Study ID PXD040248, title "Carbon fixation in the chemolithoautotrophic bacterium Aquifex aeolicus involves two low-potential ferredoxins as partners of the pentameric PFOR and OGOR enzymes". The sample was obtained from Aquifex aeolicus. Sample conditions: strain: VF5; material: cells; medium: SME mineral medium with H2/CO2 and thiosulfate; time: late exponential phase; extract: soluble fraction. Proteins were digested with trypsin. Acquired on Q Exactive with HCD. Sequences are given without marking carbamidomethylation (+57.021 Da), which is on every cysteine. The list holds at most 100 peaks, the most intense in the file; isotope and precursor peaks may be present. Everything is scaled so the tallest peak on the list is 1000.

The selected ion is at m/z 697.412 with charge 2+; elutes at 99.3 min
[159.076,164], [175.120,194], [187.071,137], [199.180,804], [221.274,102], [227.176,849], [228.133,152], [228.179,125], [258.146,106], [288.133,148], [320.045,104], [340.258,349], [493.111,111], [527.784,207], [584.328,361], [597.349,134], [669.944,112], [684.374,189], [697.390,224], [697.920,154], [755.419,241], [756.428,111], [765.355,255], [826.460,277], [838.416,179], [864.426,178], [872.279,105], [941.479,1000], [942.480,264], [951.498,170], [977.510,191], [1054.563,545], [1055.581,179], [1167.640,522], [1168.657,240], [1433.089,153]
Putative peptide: IILIDAASHATLR - secure
PTMs: none
Calculated monoisotopic mass: 1392.8089 Da
Explained intensity: 69%
Bond coverage: 8 of 12
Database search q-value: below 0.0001
Protein's organism: Aquifex aeolicus
Neutral mass: 1392.809 Da
Ion assignments:
159.076	internal AS
175.120	y1
187.071	internal DA
199.180	a2
227.176	b2
228.179	b2 isotope
340.258	b3
527.784	y10^2+
584.328	y11^2+
597.349	y5
684.374	y6
755.419	y7
756.428	y7 isotope
826.460	y8
941.479	y9
942.480	y9 isotope
1054.563	y10
1167.640	y11